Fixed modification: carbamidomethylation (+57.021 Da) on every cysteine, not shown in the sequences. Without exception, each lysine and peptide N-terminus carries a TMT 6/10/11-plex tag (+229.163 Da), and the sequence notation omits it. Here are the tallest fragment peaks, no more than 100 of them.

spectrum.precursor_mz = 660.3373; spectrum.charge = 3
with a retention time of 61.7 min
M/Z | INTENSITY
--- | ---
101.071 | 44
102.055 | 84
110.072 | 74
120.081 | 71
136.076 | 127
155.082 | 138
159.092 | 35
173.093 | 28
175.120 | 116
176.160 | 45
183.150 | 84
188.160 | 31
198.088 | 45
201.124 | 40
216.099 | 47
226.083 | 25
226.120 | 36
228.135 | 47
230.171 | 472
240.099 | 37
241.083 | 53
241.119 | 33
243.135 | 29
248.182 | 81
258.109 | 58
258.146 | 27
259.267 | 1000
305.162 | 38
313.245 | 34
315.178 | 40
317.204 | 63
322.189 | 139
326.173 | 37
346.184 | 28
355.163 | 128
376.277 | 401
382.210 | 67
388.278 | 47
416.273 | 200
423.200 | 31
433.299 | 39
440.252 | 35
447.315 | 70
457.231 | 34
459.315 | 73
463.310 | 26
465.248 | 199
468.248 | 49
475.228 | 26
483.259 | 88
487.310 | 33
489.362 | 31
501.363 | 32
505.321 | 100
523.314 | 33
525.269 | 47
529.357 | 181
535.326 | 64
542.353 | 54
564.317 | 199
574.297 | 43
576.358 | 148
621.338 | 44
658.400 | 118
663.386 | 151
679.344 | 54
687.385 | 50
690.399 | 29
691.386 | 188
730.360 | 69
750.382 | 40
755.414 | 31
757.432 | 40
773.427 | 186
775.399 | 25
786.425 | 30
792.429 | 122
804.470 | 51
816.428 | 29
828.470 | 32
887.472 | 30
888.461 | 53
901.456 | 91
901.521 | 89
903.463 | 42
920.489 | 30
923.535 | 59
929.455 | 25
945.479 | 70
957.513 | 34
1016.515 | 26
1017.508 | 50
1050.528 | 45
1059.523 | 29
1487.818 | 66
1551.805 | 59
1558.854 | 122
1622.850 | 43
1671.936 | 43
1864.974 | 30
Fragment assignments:
| m/z | ion |
|---|---|
| 175.120 | y1 |
| 322.189 | y2 |
| 226.120 | y3²⁺ |
| 564.317 | y4 |
| 663.386 | y5 |
| 792.429 | y6 |
| 920.489 | y7 |
| 317.204 | b1 |
| 416.273 | b2 |
| 529.357 | b3 |
| 658.400 | b4 |
| 773.427 | b5 |
| 888.461 | b6 |
| 945.479 | b7 |
| 1059.523 | b8 |
| 305.162 | y2-NH3 |
| 775.399 | y6-NH3 |
| 903.463 | y7-NH3 |
| 1016.515 | y8-H2O |
| 1017.508 | y8-NH3 |
| 755.414 | b5-H2O |
| 388.278 | a2 |
| 501.363 | a3 |
| 457.231 | int(VIED) |
| 101.071 | imm(Q) |
| 102.055 | imm(E) |
| 120.081 | imm(F) |
| 230.171 | whole tag |
Matches:
#1 SVIEDDGNQEVIEFR - 99%
Mods: only the fixed ones
Theoretical neutral mass: 1977.9846 Da
Mass error: +2.7 ppm
Explained intensity: 33%
Bond coverage: 14 of 14
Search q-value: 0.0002
From protein: Uncharacterized beta-barrel protein YwiB (ywiB, O07624)
Taxon: Bacillus subtilis

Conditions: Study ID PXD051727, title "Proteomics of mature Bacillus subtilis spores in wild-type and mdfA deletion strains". Source organism: Bacillus subtilis PY79. Sample conditions: strain: PY79; material: mature spores; extract: high pH reversed-phase peptide fraction; fraction: 1. The peptides result from digestion with trypsin. Measured on Orbitrap Fusion.